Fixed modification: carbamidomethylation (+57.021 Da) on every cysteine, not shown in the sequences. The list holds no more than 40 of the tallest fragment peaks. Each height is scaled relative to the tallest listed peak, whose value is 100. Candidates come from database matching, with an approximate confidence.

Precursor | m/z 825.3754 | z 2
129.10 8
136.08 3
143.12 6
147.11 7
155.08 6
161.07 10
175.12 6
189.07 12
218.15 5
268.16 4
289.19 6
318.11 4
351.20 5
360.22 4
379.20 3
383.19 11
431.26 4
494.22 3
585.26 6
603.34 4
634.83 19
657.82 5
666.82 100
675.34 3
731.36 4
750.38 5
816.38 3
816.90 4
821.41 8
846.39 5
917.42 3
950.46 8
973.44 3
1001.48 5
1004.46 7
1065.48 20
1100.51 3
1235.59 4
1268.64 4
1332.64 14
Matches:
  GMEPGIDEAM[Oxidation]TAAAAAK - confident
Mods: oxidation on M10
Molecular formula: C67H112N18O26S2
Intensity explained: 82%
Cleavages seen: 13 of 16
Peaks accounted for: y1 147.11, y2 218.15, y3 289.19, y4 360.22, y5 431.26, y7 603.34, y8 750.38, y9 821.41, y10 950.46, y11 1065.48, y13 1235.59, y14 1332.64, y14++ 666.82, b2 189.07, b3 318.11, b6 585.26, y1-H2O 129.10, y11-CH4SO 1001.48, y14-CH4SO 1268.64, y14-CH4SO++ 634.83, y14-H2O++ 657.82, a2 161.07, internal PG 155.08, internal PGI 268.16, internal PGID 383.19

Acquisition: Recorded for this sample: organism: Synechococcus; treatment: cyanophage infection. The protease used was trypsin. Fragmentation was carried out by HCD, with Q Exactive as the instrument.